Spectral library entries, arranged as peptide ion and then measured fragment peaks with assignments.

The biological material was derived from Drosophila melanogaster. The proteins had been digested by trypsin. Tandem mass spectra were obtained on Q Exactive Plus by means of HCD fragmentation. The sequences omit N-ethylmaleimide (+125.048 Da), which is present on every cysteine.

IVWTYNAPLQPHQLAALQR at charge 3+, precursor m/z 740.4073
686.397 = 1.000 <y12^2>
1033.590 = 0.947 <y9>
159.092 = 0.660 <W immonium>
860.468 = 0.472 <y15^2>
721.916 = 0.454 <y13^2>
185.165 = 0.425 <a2>
910.992 = 0.393 <y16^2>
778.937 = 0.338 <y14^2>
1004.032 = 0.309 <y17^2>
1371.788 = 0.281 <y12>
339.203 = 0.261 <int PLQ>
213.160 = 0.234 <b2>
517.299 = 0.196 <y9^2>
288.134 = 0.157 <int WT>
558.337 = 0.118 <y5>
799.477 = 0.115 <y7>
233.165 = 0.106
175.119 = 0.102 <y1>
572.817 = 0.099 <y10-17^2>
500.287 = 0.097 <b4>
671.420 = 0.097 <y6>
270.124 = 0.092 <int WT-18>
260.139 = 0.091 <int WT-28>
791.449 = 0.090
399.239 = 0.088 <b3>
487.299 = 0.085 <y4>
1161.652 = 0.083 <y10>
902.484 = 0.083 <b16^2>
664.020 = 0.079
450.199 = 0.078 <int TYNA>
572.323 = 0.069
433.188 = 0.067
468.773 = 0.066 <y8^2>
278.113 = 0.065 <int YN>
995.517 = 0.062 <y17-17^2>
851.957 = 0.060 <y15-17^2>
581.329 = 0.060 <y10^2>
770.425 = 0.060 <y14-17^2>
790.443 = 0.059
183.149 = 0.059 <int PL-28>
354.218 = 0.058
482.277 = 0.054 <b4-18>
271.109 = 0.054
286.154 = 0.054 <y2-17>
1218.653 = 0.053
211.144 = 0.053 <int PL>
261.160 = 0.052
936.540 = 0.051 <y8>
636.278 = 0.048
237.123 = 0.046 <int TY-28>
1274.733 = 0.045 <y11>
379.161 = 0.045 <int TYN>
303.177 = 0.045 <y2>
265.118 = 0.045 <int TY>
619.251 = 0.044
318.181 = 0.043
349.151 = 0.042 <int YNA>
235.119 = 0.041 <int PH>
663.686 = 0.041
253.097 = 0.041
410.240 = 0.038 <int APLQ>
416.261 = 0.037 <y3>
916.484 = 0.037
677.882 = 0.035 <y12-17^2>
187.087 = 0.035
649.341 = 0.033
645.341 = 0.033 <b5-18>
658.011 = 0.033
1053.563 = 0.032 <y18^2>
242.129 = 0.032
1442.826 = 0.032 <y13>
548.213 = 0.031
228.171 = 0.031
524.285 = 0.031
979.008 = 0.031
670.025 = 0.030
243.113 = 0.027
848.430 = 0.027 <b7>
390.202 = 0.027
186.087 = 0.027 <int NA>
520.219 = 0.027
424.219 = 0.026
914.984 = 0.026
713.408 = 0.026 <y13-17^2>
995.025 = 0.025 <y17-18^2>
608.282 = 0.025
387.203 = 0.025 <int VWT>
865.953 = 0.025
170.060 = 0.025
784.422 = 0.023
744.690 = 0.023
1048.551 = 0.023
170.097 = 0.022
618.267 = 0.022
788.390 = 0.022
686.336 = 0.022
159.099 = 0.022
638.370 = 0.022
931.504 = 0.022
696.708 = 0.021
Probability: 99%

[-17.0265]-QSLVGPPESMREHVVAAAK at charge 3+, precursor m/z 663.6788
789.907 = 1.000 <y15^2>
914.494 = 0.748
761.396 = 0.455 <y14^2>
186.124 = 0.379
288.203 = 0.267
712.870 = 0.256 <y13^2>
507.933 = 0.213
383.229 = 0.169 <a4>
199.181 = 0.118
312.156 = 0.102 <b3>
411.224 = 0.098 <b4>
681.334 = 0.091
526.941 = 0.090
1099.614 = 0.088
839.440 = 0.088 <y16^2>
716.853 = 0.079
1038.584 = 0.079
550.309 = 0.068
227.176 = 0.064
299.139 = 0.061
603.347 = 0.058
645.818 = 0.053
175.119 = 0.050
468.247 = 0.049 <b5>
294.145 = 0.048 <b3-18>
185.165 = 0.047
459.293 = 0.047 <y5>
289.188 = 0.046 <y3>
360.224 = 0.046 <y4>
780.901 = 0.046 <y15-18^2>
299.208 = 0.045
872.409 = 0.043
266.150 = 0.042
147.113 = 0.039 <y1>
606.851 = 0.038
412.293 = 0.036
213.160 = 0.035
559.964 = 0.034 <y16^3>
218.150 = 0.033 <y2>
560.764 = 0.033
645.876 = 0.032
718.372 = 0.031
228.081 = 0.030
723.440 = 0.029
155.082 = 0.028
200.086 = 0.028
457.753 = 0.028
604.300 = 0.027
309.193 = 0.026
652.826 = 0.025
1101.540 = 0.024
521.797 = 0.024
617.306 = 0.022
1290.628 = 0.022
284.198 = 0.021
817.440 = 0.021
688.344 = 0.021
1120.518 = 0.021
599.823 = 0.020 <y11^2>
224.395 = 0.020
610.298 = 0.020
1219.587 = 0.020
284.162 = 0.019 <a3>
169.098 = 0.019
200.141 = 0.019 <y2-18>
924.397 = 0.019
529.267 = 0.018
587.365 = 0.018
1424.727 = 0.018 <y13>
1361.662 = 0.018
914.589 = 0.018
511.233 = 0.017
201.124 = 0.017 <y2-17>
394.281 = 0.017
398.186 = 0.017
790.484 = 0.017
1002.483 = 0.017
440.251 = 0.016 <a5>
546.767 = 0.016
249.124 = 0.016
241.156 = 0.016
475.582 = 0.016
812.416 = 0.015
818.368 = 0.015
530.781 = 0.015
327.133 = 0.015
197.129 = 0.014
326.172 = 0.014
195.089 = 0.014
638.311 = 0.014
1084.599 = 0.014
752.388 = 0.014 <y14-18^2>
141.103 = 0.013
383.253 = 0.013
581.791 = 0.013
288.120 = 0.013
327.151 = 0.013
695.354 = 0.013
810.393 = 0.012
627.296 = 0.012
Probability: 99%

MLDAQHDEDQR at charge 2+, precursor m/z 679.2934
303.178 = 1.000 <y2>
799.334 = 0.493 <y6>
97.170 = 0.401
1055.409 = 0.345 <b9>
245.132 = 0.205 <b2>
360.159 = 0.203 <b3>
662.273 = 0.202 <y5>
104.053 = 0.195 <M immonium>
998.425 = 0.177 <y8>
217.137 = 0.172 <a2>
499.718 = 0.162 <y8^2>
129.102 = 0.153
613.773 = 0.152 <y10^2>
557.730 = 0.134
670.781 = 0.131 <precursor-17^2>
517.070 = 0.122
1113.454 = 0.120 <y9>
744.641 = 0.117
455.197 = 0.110 <y7-18^2>
547.249 = 0.110 <y4>
1362.554 = 0.110
696.314 = 0.105 <b6>
1190.203 = 0.104
721.968 = 0.103
460.003 = 0.095
96.817 = 0.095
474.063 = 0.091
159.546 = 0.090
670.130 = 0.089
175.119 = 0.089 <y1>
207.273 = 0.087
150.462 = 0.085
441.329 = 0.085
314.539 = 0.084
109.719 = 0.082
168.404 = 0.081
105.986 = 0.080
116.701 = 0.080
179.146 = 0.079
113.512 = 0.078
146.668 = 0.076
Probability: 99%

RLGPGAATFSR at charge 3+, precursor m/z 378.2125
86.097 = 1.000 <L/I immonium>
481.288 = 0.614 <b5>
120.081 = 0.548 <F immonium>
84.082 = 0.452
175.119 = 0.423 <y1>
129.103 = 0.416
552.326 = 0.409 <b6>
136.076 = 0.408
510.267 = 0.404 <y4>
409.220 = 0.322 <y3>
327.214 = 0.280 <b3>
197.129 = 0.278
110.072 = 0.266
385.256 = 0.239
97.170 = 0.239
147.113 = 0.225
246.156 = 0.198
581.306 = 0.193 <y5>
524.331 = 0.188 <a6>
563.294 = 0.179 <y5-18>
193.132 = 0.170
262.152 = 0.160 <y2>
84.045 = 0.159
215.139 = 0.157
199.144 = 0.146
143.118 = 0.140
282.151 = 0.137 <y5-18^2>
445.204 = 0.132
559.321 = 0.105
112.087 = 0.105 <R-17 immonium>
623.362 = 0.105 <b7>
145.098 = 0.099
102.056 = 0.094
173.092 = 0.093
372.210 = 0.093 <precursor-18^3>
171.113 = 0.088
288.203 = 0.084
595.369 = 0.083 <a7>
130.087 = 0.082
484.209 = 0.081
397.178 = 0.079
472.288 = 0.074
157.109 = 0.073 <y1-18>
479.782 = 0.073
157.134 = 0.072
155.118 = 0.072
421.258 = 0.067
158.093 = 0.065 <y1-17>
443.237 = 0.063
115.087 = 0.063
100.113 = 0.063
235.108 = 0.061
256.972 = 0.061
396.734 = 0.060
1091.749 = 0.060
129.066 = 0.058
252.011 = 0.057
297.139 = 0.057
255.637 = 0.057 <y4^2>
591.288 = 0.057
201.124 = 0.056
235.120 = 0.056
221.129 = 0.055
88.040 = 0.055
345.699 = 0.055
86.095 = 0.053
173.129 = 0.053
1080.196 = 0.053
128.107 = 0.052
431.264 = 0.052
303.178 = 0.052 <b7-18^2>
205.988 = 0.050
655.446 = 0.049
744.527 = 0.048
244.165 = 0.048
492.257 = 0.048 <y4-18>
352.939 = 0.048
251.118 = 0.048
396.676 = 0.047
115.076 = 0.047
179.948 = 0.046
155.082 = 0.044
199.250 = 0.044
934.866 = 0.044
112.125 = 0.043
129.055 = 0.043
213.160 = 0.043
215.092 = 0.043
275.812 = 0.043
557.891 = 0.042
166.061 = 0.042
179.589 = 0.041
250.744 = 0.040
214.957 = 0.040
107.736 = 0.038
205.016 = 0.037
240.133 = 0.037
181.334 = 0.037
183.113 = 0.037
204.153 = 0.036
Probability: 99%